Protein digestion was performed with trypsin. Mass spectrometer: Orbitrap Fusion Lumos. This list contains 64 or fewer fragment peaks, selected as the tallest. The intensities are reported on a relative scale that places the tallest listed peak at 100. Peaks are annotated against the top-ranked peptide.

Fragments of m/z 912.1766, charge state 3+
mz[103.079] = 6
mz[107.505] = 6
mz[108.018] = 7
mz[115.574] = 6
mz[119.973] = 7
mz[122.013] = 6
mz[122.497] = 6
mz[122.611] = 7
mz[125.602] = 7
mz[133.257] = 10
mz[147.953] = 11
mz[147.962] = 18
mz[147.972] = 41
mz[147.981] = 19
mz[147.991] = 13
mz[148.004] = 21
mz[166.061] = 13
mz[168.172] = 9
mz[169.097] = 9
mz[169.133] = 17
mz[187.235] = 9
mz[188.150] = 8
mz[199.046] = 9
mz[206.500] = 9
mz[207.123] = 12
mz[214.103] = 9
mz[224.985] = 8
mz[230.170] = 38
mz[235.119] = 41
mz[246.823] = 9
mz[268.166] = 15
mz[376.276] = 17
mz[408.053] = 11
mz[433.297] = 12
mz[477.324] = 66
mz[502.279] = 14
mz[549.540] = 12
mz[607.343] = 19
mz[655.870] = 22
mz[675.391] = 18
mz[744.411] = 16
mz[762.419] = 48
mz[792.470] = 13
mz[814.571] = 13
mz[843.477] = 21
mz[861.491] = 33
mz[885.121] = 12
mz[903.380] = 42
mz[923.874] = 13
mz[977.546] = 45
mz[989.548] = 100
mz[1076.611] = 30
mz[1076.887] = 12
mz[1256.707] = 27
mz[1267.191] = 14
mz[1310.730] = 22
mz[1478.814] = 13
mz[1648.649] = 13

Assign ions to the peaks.
376.276 [y1 +K(tmt)] | 477.324 [y2 +T] | 792.470 [y5 +TVD] | 977.546 [y7 +GQ] | 1076.611 [y8 +V] | 607.343 [y9 2+ +H] | 1310.730 [y10 +P] | 655.870 [y10 2+] | 1478.814 [y12 +PA] | 675.391 [b5] | 762.419 [b6 +S] | 861.491 [b7 +V] | 989.548 [b8 +Q] | 1256.707 [b11 +PVA] | 744.411 [b6-H2O] | 843.477 [b7-H2O] | 169.097 [internal AP] | 207.123 [internal PH-CO] | 235.119 [internal PH] | 268.166 [internal PVA] | 502.279 [internal PAPHV] | 230.170 [whole tag]

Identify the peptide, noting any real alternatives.
(tmt)-TVTSGSVQPVAPAPHVGQTVDTK(tmt) - very strong